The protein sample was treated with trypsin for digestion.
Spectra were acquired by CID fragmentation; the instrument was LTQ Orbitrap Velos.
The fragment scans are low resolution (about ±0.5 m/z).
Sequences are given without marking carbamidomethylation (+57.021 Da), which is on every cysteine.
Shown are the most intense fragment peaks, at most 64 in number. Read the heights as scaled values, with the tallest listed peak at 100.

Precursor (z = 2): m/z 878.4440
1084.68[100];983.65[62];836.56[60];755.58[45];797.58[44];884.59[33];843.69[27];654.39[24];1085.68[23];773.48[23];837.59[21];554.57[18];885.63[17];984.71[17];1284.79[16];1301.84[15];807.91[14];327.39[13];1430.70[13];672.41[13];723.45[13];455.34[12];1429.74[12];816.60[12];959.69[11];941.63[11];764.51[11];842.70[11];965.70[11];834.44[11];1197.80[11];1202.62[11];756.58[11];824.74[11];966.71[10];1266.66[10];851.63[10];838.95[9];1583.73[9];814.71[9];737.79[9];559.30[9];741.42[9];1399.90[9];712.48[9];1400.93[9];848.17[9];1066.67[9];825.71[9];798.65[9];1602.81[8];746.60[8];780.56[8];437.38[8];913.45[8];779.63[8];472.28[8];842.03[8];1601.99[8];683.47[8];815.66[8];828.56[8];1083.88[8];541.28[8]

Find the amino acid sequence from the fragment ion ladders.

With a charge of 2+, the precursor at m/z 878.4440 amounts to 1754.873 Da as a neutral molecule.

y series read C-terminus first; origin at water plus a proton (19.018):
y? 327.39: +308.37 = unidentified residues
y? 554.57: +227.18 = a gap that may be A + R, or K/Q + V, or L/I + N (this step gives no order)
y? 683.47: +128.90 = E
y? 797.58: +114.11 = N
y? 884.59: +87.01 = S
y? 983.65: +99.06 = V
y? 1084.68: +101.03 = T
y? 1197.80: +113.12 = L/I
y? 1284.79: +86.99 = S
y? 1399.90: +115.11 = D
Between the last y ion and the whole peptide (MH+): 355.98 = unidentified residues

From a start of one proton (1.007), the b ions read from the N-terminal end:
b? 472.28: +471.27 = unidentified residues
b? 559.30: +87.02 = S
b? 672.41: +113.11 = L/I
b? 773.48: +101.07 = T
b? 959.69: +186.21 = a gap that may be W, or A + D, or E + G, or S + V (this step gives no order)
b? 1202.62: +242.93 = a gap that may be D + K/Q, or E + N, or G + W, or R + S (this step gives no order)
b? 1301.84: +99.22 = V
b? 1429.74: +127.90 = K/Q
b? 1601.99: +172.25 = a gap that may be A + T, or D + G (this step gives no order)
How far from the last b ion to MH+ minus water? 135.88 = unidentified residues

Sequence with mass gaps: [355.98 Da]DSLTVSNEV(K/Q)[172.25 Da][135.88 Da]. Any L could be I.

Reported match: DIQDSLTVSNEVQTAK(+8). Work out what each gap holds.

DIQ weighs 356.170, for the gap of 355.98.
TA weighs 172.085, for the gap of 172.25.
K(+8) weighs 136.109, for the gap of 135.88.
Whole peptide: calculated 1754.878 Da, measured 1754.873.

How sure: 99%
Peak labels:
m/z 327.39: y3
m/z 437.38: y4-H2O
m/z 455.34: b4-NH3 or y4
m/z 472.28: b4
m/z 541.28: b5-H2O
m/z 554.57: y5
m/z 559.30: b5
m/z 654.39: b6-H2O
m/z 672.41: b6
m/z 683.47: y6
m/z 755.58: b7-H2O or y14-H2O²⁺
m/z 764.51: y14²⁺
m/z 773.48: b7
m/z 779.63: y7-H2O
m/z 780.56: y7-NH3
m/z 797.58: y7
m/z 798.65: y7 M+1
m/z 884.59: y8
m/z 885.63: y8 M+1
m/z 941.63: b9-H2O
m/z 959.69: b9
m/z 983.65: y9
m/z 984.71: y9 M+1
m/z 1066.67: y10-H2O
m/z 1084.68: y10
m/z 1085.68: y10 M+1
m/z 1197.80: y11
m/z 1202.62: b11
m/z 1284.79: y12
m/z 1301.84: b12
m/z 1399.90: y13
m/z 1400.93: y13 M+1
m/z 1429.74: b13
m/z 1430.70: b13 M+1
m/z 1601.99: b15
m/z 1602.81: b15 M+1